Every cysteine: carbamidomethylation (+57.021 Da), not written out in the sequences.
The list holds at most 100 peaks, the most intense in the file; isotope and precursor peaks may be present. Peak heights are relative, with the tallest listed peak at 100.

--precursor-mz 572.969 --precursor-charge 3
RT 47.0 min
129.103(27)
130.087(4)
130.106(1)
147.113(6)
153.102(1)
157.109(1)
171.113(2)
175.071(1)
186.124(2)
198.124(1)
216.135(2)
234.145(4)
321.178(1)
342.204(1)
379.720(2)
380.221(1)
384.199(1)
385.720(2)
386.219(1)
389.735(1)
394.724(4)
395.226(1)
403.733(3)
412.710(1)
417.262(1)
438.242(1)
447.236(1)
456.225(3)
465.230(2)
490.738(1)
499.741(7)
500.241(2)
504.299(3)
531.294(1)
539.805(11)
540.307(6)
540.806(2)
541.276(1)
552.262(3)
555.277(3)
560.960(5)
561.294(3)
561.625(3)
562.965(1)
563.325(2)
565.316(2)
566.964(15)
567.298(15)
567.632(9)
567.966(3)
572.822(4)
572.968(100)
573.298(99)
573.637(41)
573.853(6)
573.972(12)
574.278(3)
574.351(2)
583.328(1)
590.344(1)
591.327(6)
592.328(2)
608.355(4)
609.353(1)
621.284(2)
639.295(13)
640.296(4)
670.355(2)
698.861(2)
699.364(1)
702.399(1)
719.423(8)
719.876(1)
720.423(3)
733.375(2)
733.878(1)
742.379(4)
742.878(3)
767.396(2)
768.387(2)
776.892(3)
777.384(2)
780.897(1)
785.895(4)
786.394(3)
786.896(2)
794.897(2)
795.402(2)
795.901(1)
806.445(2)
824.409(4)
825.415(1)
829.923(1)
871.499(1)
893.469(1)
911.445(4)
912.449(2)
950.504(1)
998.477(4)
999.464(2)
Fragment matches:
- 147.11: y1 +K
- 234.15: y2 +S
- 321.18: y3 +S
- 465.23: y5 +SG
- 552.26: y6 +S
- 639.30: y7 +S
- 767.40: y8 +K
- 384.20: y8++
- 824.41: y9 +G
- 412.71: y9++
- 911.45: y10 +S
- 456.23: y10++
- 998.48: y11 +S
- 499.74: y11++
- 780.90: y16++
- 417.26: b3 +RLF
- 504.30: b4 +S
- 591.33: b5 +S
- 719.42: b6 +K
- 806.45: b7 +S
- 403.73: b7++
- 950.50: b9 +SG
- 539.81: b10++ +K
- 583.33: b11++ +S
- 670.36: b13++ +SS
- 698.86: b14++ +G
- 742.38: b15++ +S
- 785.90: b16++ +S
- 129.10: y1-H2O
- 130.09: y1-NH3
- 216.14: y2-H2O
- 621.28: y7-H2O
- 490.74: y11-H2O++
- 555.28: y12-NH3++
- 702.40: b6-NH3
- 394.72: b7-H2O++
- 438.24: b8-H2O++
- 531.29: b10-NH3++
- 733.38: b15-H2O++
- 776.89: b16-H2O++
- 777.38: b16-NH3++
- 566.96: parent-H2O+++
- 572.97: parent+++
- 175.07: int. SS
- 186.12: int. GK
- 130.11: y1-H2O isotope
- 395.23: b7-H2O++ isotope
- 500.24: y11++ isotope
- 540.31: b10++ isotope
- 540.81: b10++ 2nd isotope
- 567.30: parent-H2O+++ isotope
- 567.63: parent-H2O+++ 2nd isotope
- 567.97: parent-H2O+++ 3rd isotope
- 573.30: parent+++ isotope
- 573.64: parent+++ 2nd isotope
- 573.97: parent+++ 3rd isotope
- 592.33: b5 isotope
- 640.30: y7 isotope
- 699.36: b14++ isotope
- 720.42: b6 isotope
- 733.88: b15-H2O++ isotope
- 742.88: b15++ isotope
- 786.39: b16++ isotope
- 786.90: b16++ 2nd isotope
- 825.42: y9 isotope
- 912.45: y10 isotope
Best candidate: RLFSSKSSGKSSSGSSK
Reliability: 99%
Chemical formula: C70H121N23O27
Monoisotopic mass: 1715.8802 Da
Residues the ladder does not order: L2-F3

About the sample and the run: Sample origin: Homo sapiens. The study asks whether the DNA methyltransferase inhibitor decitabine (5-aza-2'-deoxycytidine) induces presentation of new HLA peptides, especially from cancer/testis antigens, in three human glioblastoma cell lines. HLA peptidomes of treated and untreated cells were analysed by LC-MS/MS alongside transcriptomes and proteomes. Sample details: material: glioblastoma cell line cells. Fragmentation technique: HCD.